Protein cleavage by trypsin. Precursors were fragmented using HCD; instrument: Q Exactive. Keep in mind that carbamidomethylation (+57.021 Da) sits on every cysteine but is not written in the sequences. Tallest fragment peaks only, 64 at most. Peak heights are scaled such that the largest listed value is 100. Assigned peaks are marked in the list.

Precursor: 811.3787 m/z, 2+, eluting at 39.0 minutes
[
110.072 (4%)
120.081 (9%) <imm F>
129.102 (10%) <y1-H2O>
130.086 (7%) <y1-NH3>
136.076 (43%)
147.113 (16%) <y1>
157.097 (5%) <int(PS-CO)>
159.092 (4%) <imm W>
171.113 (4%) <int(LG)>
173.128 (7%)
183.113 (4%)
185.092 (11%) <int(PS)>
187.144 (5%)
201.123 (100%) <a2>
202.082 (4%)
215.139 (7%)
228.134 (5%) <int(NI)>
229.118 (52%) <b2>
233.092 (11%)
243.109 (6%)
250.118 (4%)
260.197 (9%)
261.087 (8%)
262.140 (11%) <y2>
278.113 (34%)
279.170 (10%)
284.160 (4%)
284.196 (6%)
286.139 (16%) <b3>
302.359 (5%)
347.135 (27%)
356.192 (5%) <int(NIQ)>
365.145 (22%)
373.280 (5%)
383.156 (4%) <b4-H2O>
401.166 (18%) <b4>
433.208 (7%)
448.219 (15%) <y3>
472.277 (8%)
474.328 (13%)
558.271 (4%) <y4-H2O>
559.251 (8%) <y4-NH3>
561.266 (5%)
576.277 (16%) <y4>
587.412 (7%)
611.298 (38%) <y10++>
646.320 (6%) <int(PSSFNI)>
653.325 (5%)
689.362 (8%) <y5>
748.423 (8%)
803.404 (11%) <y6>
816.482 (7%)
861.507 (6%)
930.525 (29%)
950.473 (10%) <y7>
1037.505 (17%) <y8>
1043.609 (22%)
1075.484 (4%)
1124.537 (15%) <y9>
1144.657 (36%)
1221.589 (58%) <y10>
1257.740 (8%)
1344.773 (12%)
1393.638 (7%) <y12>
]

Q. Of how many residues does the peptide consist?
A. 14 residues.

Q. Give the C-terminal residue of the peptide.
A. It is lysine (K).

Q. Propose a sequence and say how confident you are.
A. DLGDPSSFNIQWDK
Match confidence: 99%